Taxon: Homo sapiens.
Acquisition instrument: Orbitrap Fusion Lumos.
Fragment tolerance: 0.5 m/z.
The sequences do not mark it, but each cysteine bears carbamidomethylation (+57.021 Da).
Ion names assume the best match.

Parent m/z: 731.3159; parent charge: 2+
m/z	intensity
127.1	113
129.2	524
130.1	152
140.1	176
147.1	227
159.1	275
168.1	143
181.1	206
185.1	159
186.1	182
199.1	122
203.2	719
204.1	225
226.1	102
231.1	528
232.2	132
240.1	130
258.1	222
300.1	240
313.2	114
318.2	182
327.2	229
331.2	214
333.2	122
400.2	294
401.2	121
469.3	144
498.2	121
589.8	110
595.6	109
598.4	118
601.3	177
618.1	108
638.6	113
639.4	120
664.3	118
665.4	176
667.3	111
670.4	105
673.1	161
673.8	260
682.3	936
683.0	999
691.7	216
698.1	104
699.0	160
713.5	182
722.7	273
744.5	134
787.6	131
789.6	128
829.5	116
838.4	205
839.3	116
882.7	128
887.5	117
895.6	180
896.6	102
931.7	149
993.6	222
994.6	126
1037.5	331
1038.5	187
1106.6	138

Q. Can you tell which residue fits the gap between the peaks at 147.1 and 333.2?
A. The difference is 186.1, which corresponds to tryptophan (W), residue mass 186.1.

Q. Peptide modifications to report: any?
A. Yes, it bears phosphorylation on S3.

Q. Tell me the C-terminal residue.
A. Lysine, written K.

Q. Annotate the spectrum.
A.
* 147.1 = y1 +K
* 333.2 = y2 +W
* 665.4 = y6
* 1037.5 = y10
* 667.3 = y12 2+ +ES(+79.97)
* 258.1 = b2 +KE
* 129.2 = y1-H2O
* 1106.6 = y11-H3PO4
* 240.1 = b2-H2O
* 327.2 = b3-H3PO4
* 598.4 = b6-H3PO4
* 682.3 = p-H3PO4 2+
* 159.1 = immonium W
* 1038.5 = y10 13C

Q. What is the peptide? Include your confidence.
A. KES(+79.97)PSSTGSSTWK, good, 95%

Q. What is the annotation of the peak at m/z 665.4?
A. m/z 665.4 is assigned as y6, that is, the last 6 residues (GSSTWK), charge 1+.

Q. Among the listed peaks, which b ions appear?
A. b2.

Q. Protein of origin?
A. CRACD-like protein (CRACDL, Q6NV74), residues 43 to 55.